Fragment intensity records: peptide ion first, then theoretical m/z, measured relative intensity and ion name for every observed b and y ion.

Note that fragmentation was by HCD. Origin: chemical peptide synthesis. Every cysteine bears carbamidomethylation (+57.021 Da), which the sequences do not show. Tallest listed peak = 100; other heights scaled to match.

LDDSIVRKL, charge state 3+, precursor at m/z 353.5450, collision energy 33
132.102 6 y1
229.118 4 b2
258.187 3 y4^2
260.197 9 y2
314.729 5 y5^2
358.245 11 y6^2
415.758 6 y7^2
416.298 21 y3
464.267 2 b8^2
473.272 4 y8^2
515.366 100 y4
628.450 35 y5
715.482 43 y6
830.509 4 y7

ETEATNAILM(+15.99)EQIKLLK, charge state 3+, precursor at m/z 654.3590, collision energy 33
147.113 100 y1
231.098 33 b2
260.197 86 y2
373.281 43 y3
501.376 32 y4
509.802 27 y8^2
566.344 72 y9^2
614.460 11 y5
622.886 42 y10^2
658.405 41 y11^2
715.426 43 y12^2
765.950 49 y13^2
801.468 31 y14^2
865.990 11 y15^2
871.561 51 y7
1018.597 47 y8
1131.681 88 y9
1244.765 12 y10

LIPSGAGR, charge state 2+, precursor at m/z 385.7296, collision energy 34
175.119 8 y1
227.175 5 b2
232.140 2 y2
272.646 42 y6^2
303.178 2 y3
360.199 31 y4
447.231 100 y5
544.284 96 y6

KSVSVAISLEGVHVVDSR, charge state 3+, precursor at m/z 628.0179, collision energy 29
175.119 27 y1
216.134 13 b2
262.151 100 y2
315.203 6 b3
356.690 16 y6^2
377.178 9 y3
406.225 6 y7^2
434.735 10 y8^2
476.246 13 y4
572.340 9 b6
575.315 23 y5
599.315 35 y11^2
654.370 14 b13^2
655.857 13 y12^2
685.424 9 b7
691.375 27 y13^2
703.904 11 b14^2
712.374 42 y6
740.910 6 y14^2
784.426 34 y15^2
810.951 58 b16^2
811.442 46 y7
833.960 19 y16^2
868.464 31 y8
877.476 30 y17^2
997.506 18 y9
1110.590 9 y10
1170.673 7 b12
1197.622 11 y11
1310.706 6 y12

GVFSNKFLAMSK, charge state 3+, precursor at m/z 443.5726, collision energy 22
147.113 1 y1
157.097 9 b2
218.615 1 y4^2
234.145 3 y2
275.157 1 y5^2
304.166 1 b3
348.691 1 y6^2
365.185 2 y3
390.706 1 b7^2
391.198 1 b4
412.739 1 y7^2
436.222 9 y4
447.248 1 b8^2
469.760 4 y8^2
513.276 17 y9^2
549.307 4 y5
586.810 100 y10^2
633.336 1 b6
696.375 3 y6
780.404 3 b7
824.470 1 y7
893.488 1 b8
938.513 1 y8
1025.545 1 y9

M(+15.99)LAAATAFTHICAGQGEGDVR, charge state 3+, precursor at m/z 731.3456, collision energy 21
175.119 1 y1
261.127 48 b2
274.187 14 y2
332.164 36 b3
403.201 14 b4
446.236 4 y4
474.238 10 b5
516.253 2 b10^2
572.795 2 b11^2
575.278 4 y5
575.286 4 b6
581.269 1 y11^2
632.300 4 y6
646.323 2 b7
649.799 3 y12^2
652.810 1 b12^2
688.328 1 b13^2
700.323 5 y13^2
760.358 1 y7
773.857 10 y14^2
780.869 2 b15^2
809.376 14 y15^2
809.379 14 b16^2
817.380 4 y8
859.899 36 y16^2
888.417 3 y9
895.418 47 y17^2
930.937 81 y18^2
959.925 3 b19^2
966.455 100 y19^2
1022.997 5 y20^2
1048.448 6 y10
1161.532 1 y11
1298.591 1 y12

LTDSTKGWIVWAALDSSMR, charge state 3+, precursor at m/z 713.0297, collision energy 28
175.119 8 y1
215.139 12 b2
306.159 5 y2
393.191 5 y3
445.224 5 b8^2
480.223 28 y4
501.766 5 b9^2
518.748 16 y9^2
551.301 8 b10^2
568.282 2 y10^2
595.250 64 y5
644.340 22 b11^2
679.859 25 b12^2
703.362 2 b7
708.334 58 y6
715.377 6 b13^2
779.372 100 y7
810.422 2 y14^2
829.433 2 b15^2
850.409 72 y8
889.441 20 b8
961.975 10 y17^2
1002.525 39 b9
1036.488 50 y9
1101.594 61 b10
1135.556 7 y10

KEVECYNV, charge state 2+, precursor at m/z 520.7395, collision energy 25
118.086 84 y1
232.129 100 y2
258.145 11 b2
323.647 18 b5^2
357.213 88 b3
395.193 20 y3
405.179 16 b6^2
462.200 66 b7^2
486.256 60 b4
555.223 12 y4
646.286 91 b5
684.266 5 y5
783.334 2 y6
809.350 77 b6
912.377 1 y7
923.393 77 b7

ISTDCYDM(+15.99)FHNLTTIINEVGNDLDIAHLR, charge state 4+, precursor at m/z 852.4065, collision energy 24
175.119 6 y1
201.123 60 b2
417.198 10 b4
425.262 8 y3
496.299 7 y4
533.786 5 y9^2
562.296 20 y10^2
609.383 7 y5
611.831 24 y11^2
676.352 6 y12^2
724.410 10 y6
733.373 28 y13^2
789.915 29 y14^2
837.494 8 y7
846.457 80 y15^2
858.356 10 b14^2
914.898 8 b15^2
944.132 23 y24^3
947.505 20 y17^2
952.521 10 y8
997.476 48 y25^3
1035.818 50 y26^3
1066.564 19 y9
1069.501 100 y27^3
1098.512 98 y28^3
1123.585 49 y10
1222.654 11 y11
1465.739 7 y13